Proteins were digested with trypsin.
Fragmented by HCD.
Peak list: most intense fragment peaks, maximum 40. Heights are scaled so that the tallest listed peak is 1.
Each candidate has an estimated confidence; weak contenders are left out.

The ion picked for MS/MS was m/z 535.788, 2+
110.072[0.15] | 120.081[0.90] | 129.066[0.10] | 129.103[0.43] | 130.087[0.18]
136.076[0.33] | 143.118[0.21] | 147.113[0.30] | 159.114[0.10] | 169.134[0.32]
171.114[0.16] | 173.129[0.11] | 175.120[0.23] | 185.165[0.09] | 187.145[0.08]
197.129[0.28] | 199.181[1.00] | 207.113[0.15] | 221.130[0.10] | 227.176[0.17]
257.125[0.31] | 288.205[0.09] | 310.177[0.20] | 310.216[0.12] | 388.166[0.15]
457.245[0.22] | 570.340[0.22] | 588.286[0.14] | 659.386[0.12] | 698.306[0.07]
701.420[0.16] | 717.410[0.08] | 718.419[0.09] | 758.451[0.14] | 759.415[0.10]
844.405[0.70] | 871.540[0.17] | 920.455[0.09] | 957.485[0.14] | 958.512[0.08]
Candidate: IIGAQMFYK
Match confidence: high
Mods: none; Molecular formula: C51H79N11O12S; Monoisotopic mass: 1069.5630 Da; Bonds covered: 6 of 8; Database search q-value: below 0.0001; Order not shown by the fragments: G3-Q5
Fragment annotation:
* 120.081 = immonium F
* 129.066 = internal GA
* 129.103 = y1-H2O
* 130.087 = y1-NH3
* 136.076 = immonium Y
* 143.118 = internal IG-CO
* 147.113 = y1
* 171.114 = internal IG
* 199.181 = a2
* 227.176 = b2
* 257.125 = internal GAQ
* 310.177 = y2
* 388.166 = internal GAQM
* 457.245 = y3
* 588.286 = y4
* 844.405 = y7
* 957.485 = y8